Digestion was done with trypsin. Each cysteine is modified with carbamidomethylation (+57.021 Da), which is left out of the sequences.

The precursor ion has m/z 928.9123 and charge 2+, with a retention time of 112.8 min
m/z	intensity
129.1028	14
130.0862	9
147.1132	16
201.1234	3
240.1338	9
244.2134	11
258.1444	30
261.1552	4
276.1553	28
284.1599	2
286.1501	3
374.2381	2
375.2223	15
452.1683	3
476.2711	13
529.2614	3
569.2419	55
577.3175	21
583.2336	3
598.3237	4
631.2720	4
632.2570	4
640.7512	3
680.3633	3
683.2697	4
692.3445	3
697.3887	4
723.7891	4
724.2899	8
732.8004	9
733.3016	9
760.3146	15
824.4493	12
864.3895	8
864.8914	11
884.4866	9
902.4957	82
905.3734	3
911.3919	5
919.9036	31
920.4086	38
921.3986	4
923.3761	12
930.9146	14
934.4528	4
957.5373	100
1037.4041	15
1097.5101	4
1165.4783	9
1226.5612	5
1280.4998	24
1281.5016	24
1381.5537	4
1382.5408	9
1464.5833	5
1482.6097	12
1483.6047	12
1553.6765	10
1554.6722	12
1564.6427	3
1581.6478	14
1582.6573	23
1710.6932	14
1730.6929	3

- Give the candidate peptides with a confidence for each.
  ERESEEYNQDTTVEK (very strong, 99%)

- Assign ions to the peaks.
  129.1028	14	y1-H2O
130.0862	9	y1-NH3
147.1132	16	y1
201.1234	3	internal TV
240.1338	9	none
244.2134	11	none
258.1444	30	y2-H2O
261.1552	4	none
276.1553	28	y2
284.1599	2	none
286.1501	3	b2
374.2381	2	none
375.2223	15	y3
452.1683	3	none
476.2711	13	y4
529.2614	3	none
569.2419	55	none
577.3175	21	y5
583.2336	3	b9++
598.3237	4	none
631.2720	4	b5
632.2570	4	none
640.7512	3	b10++
680.3633	3	none
683.2697	4	none
692.3445	3	y6
697.3887	4	none
723.7891	4	none
724.2899	8	none
732.8004	9	b12-H2O++
733.3016	9	b12-NH3++
760.3146	15	b6
824.4493	12	none
864.3895	8	y14++
864.8914	11	y14++ isotope
884.4866	9	none
902.4957	82	none
905.3734	3	b7-H2O
911.3919	5	none
919.9036	31	prec-H2O++
920.4086	38	prec-NH3++
921.3986	4	none
923.3761	12	b7
930.9146	14	none
934.4528	4	y8
957.5373	100	none
1037.4041	15	b8
1097.5101	4	y9
1165.4783	9	b9
1226.5612	5	y10
1280.4998	24	b10
1281.5016	24	b10 isotope
1381.5537	4	b11
1382.5408	9	none
1464.5833	5	b12-H2O
1482.6097	12	b12
1483.6047	12	b12 isotope
1553.6765	10	y13-H2O
1554.6722	12	y13-NH3
1564.6427	3	b13-NH3
1581.6478	14	b13
1582.6573	23	b13 isotope
1710.6932	14	b14
1730.6929	3	none

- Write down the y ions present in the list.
  y1, y2, y3, y4, y5, y6, y8, y9, y10 and y14.

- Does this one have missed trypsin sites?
  1 altogether: after R2.

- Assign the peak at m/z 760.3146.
  The peak at m/z 760.3146 comes from b6, that is, the first 6 residues (ERESEE), charge 1+.

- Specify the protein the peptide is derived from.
  Penicillin-binding protein activator LpoB (lpoB, A0AB37UYN0, Helicobacter pylori), residues 134 to 148 (other genes whose proteins hold it: 4).